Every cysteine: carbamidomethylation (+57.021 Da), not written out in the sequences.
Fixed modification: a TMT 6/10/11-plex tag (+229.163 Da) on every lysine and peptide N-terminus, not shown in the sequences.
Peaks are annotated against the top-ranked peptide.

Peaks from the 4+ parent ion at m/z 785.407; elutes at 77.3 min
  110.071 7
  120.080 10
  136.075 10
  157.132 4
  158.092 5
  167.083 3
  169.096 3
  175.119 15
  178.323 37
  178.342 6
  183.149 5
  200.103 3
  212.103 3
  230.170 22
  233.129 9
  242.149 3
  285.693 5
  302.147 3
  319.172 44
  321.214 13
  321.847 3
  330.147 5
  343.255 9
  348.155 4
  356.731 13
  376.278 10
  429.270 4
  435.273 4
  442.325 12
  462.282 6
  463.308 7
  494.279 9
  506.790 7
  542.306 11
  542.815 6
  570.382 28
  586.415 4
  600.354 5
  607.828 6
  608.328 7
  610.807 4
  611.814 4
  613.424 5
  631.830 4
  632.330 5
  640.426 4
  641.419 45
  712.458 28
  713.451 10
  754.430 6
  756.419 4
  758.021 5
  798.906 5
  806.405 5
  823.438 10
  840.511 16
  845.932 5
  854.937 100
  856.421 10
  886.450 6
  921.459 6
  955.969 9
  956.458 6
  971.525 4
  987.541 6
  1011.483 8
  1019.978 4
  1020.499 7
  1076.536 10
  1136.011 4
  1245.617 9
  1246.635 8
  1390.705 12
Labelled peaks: 175.119 y1 +R; 319.172 y3 +GS; 823.438 y7; 631.830 y11^2; 806.405 y14^2 +YSV; 854.937 y15^2 +P; 955.969 y17^2 +SD; 1076.536 y19^2 +LQ; 343.255 b1 +L; 442.325 b2 +V; 570.382 b3 +Q; 641.419 b4 +A; 712.458 b5 +A; 840.511 b6 +Q; 987.541 b7 +M(ox); 158.092 y1-NH3; 302.147 y3-NH3; 1245.617 y11-NH3; 845.932 y15-H2O^2; 1011.483 y18-NH3^2; 613.424 a4; 169.096 internal-PA; 200.103 internal-QA; 242.149 internal-LQ; 330.147 internal-PYS-H2O; 348.155 internal-PYS; 136.075 imm(Y); 230.170 whole tag; 632.330 y11^2 M+1
Top candidate: LVQAAQM(ox)LQSDPYSVPARDYLIDGSR
Reliability: almost certain
Competing matches: nothing close
Elemental formula: C134[13C]4H221N36[15N]O44S
Monoisotopic mass: 3137.6018 Da
Explained intensity: 58%
Cleavages seen: 14 of 25
Order not shown by the fragments: L8-Q9, S10-D11, Y13-V15, P16-D19, Y20-D23, G24-S25

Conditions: The sample was obtained from Homo sapiens. Sample conditions: material: cultured cells. Digestion enzyme: trypsin. The fragmentation method was HCD, and the measurements were made on Orbitrap Fusion Lumos.